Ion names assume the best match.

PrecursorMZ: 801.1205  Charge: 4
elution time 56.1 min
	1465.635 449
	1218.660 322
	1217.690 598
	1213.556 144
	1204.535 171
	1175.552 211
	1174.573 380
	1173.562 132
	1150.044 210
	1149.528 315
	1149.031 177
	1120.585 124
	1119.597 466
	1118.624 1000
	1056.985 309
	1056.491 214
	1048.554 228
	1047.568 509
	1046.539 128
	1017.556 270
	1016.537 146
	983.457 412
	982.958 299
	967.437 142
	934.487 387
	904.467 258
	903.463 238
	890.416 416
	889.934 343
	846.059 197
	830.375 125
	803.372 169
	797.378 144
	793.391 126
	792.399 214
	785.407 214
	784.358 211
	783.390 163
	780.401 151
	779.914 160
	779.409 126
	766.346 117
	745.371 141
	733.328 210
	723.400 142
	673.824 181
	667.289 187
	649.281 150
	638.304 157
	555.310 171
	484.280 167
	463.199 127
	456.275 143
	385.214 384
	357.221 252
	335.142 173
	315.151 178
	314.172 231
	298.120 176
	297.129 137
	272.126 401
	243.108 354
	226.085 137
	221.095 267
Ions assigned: 667.289 = y5 | 1465.635 = y11 | 733.328 = y11++ | 797.378 = y12++ | 982.958 = y15++ | 1056.491 = y16++ | 1149.031 = y18++ | 221.095 = b2 | 335.142 = b3 | 463.199 = b4 | 649.281 = b5 | 983.457 = y15++ iso1 | 1056.985 = y16++ iso1 | 1149.528 = y18++ iso1
First choice: GYNQWQQGQFWGQKPWSQHYHQGYY
Reliability: 90%
Modified residues: none; Calculated monoisotopic mass: 3200.4066 Da; Bond coverage: 10 of 24; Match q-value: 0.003; Source protein: Heterogeneous nuclear ribonucleoprotein U (HNRNPU, Q00839); Protein positions: 801-825; Organism: Homo sapiens

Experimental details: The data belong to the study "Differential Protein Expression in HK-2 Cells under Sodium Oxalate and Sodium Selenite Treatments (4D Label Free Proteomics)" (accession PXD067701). The sample was taken from Homo sapiens. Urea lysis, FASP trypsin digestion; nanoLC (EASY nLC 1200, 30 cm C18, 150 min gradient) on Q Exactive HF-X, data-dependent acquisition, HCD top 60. Digestion enzyme: trypsin. Fragmentation was carried out by HCD.